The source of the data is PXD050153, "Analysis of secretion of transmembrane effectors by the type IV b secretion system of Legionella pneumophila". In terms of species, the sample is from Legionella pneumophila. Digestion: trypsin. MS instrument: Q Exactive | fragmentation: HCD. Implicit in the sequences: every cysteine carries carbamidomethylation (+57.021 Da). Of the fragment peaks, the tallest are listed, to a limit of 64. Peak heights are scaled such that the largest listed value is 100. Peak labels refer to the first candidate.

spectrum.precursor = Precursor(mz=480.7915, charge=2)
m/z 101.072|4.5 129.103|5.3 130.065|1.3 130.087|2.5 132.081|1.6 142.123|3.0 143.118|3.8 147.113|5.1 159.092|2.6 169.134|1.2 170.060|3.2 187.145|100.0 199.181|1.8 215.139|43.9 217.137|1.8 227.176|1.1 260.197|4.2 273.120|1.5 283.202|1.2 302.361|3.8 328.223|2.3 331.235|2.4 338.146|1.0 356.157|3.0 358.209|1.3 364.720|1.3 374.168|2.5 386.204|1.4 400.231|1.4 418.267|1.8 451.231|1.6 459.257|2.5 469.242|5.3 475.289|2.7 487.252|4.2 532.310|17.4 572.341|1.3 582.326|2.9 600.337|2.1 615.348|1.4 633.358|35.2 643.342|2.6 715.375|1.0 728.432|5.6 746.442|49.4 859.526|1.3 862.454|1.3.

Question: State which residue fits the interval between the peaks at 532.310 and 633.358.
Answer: Gap: 101.048 | Match: threonine (T) | Residue mass: 101.048

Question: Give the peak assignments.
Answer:
ion	m/z
a2	187.15
y7	746.44
b2	215.14
y6	633.36
y5	532.31
y7-H2O	728.43
y1-H2O	129.10
y1	147.11
y1-NH3	130.09
b3	328.22
int IL-CO	199.18
y6-H2O	615.35
int EKAG	386.20
y7-H2O++	364.72
y8	859.53
int IL	227.18

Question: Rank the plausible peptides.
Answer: TILTEKAGK
ID confidence: almost certain, 99%

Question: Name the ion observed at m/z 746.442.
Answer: The annotation at m/z 746.442 is y7, which stands for the last 7 residues (LTEKAGK), charge 1+.

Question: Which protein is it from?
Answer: Large ribosomal subunit protein uL29 (rpmC, Q5ZYN5), residues 56 to 64.